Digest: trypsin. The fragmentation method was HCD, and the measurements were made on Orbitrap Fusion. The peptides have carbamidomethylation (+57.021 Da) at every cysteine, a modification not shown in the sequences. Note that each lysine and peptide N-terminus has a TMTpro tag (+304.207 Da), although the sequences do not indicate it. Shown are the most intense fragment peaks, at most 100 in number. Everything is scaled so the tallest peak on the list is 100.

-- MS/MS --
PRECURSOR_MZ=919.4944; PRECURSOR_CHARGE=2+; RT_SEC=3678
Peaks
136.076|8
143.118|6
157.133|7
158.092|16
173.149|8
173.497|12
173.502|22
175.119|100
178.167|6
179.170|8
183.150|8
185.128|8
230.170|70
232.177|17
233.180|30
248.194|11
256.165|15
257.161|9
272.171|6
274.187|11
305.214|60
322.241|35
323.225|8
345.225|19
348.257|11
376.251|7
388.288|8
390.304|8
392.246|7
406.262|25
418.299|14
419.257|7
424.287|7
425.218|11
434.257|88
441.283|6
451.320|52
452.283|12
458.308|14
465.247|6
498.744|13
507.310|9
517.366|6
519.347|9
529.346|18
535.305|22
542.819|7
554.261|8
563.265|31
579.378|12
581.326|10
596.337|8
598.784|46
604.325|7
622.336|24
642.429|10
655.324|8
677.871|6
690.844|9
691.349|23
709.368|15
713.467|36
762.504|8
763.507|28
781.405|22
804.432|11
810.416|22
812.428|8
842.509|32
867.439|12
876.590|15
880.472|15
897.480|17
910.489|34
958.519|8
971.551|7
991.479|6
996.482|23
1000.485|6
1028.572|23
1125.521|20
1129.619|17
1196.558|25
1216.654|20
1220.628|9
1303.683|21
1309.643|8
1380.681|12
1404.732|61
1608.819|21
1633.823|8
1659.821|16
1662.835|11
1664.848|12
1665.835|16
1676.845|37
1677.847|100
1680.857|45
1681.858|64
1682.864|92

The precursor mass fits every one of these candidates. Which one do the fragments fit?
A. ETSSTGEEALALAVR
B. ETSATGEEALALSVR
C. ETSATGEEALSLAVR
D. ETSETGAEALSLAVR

It is A, ETSSTGEEALALAVR. For the b and y ions, the match counts are 25 for A, 8 for B, 11 for C and 11 for D.

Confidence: very high
Labelled peaks:
y1-17 158.09
y1 175.12
internal-ALA 256.17
y2-17 257.16
y2 274.19
whole tag 305.21
y3 345.23
a1 406.26
b1 434.26
y4-17 441.28
y4 458.31
a2 507.31
y5 529.35
b2 535.31
b3-18 604.33
b3 622.34
y6 642.43
b4 709.37
y7 713.47
b5 810.42
y8 842.51
b6 867.44
prec-18^2 910.49
y9 971.55
b7 996.48
y10 1028.57
b8 1125.52
y11 1129.62
b9 1196.56
y12 1216.65
y13 1303.68
b10 1309.64
b11 1380.68
y14 1404.73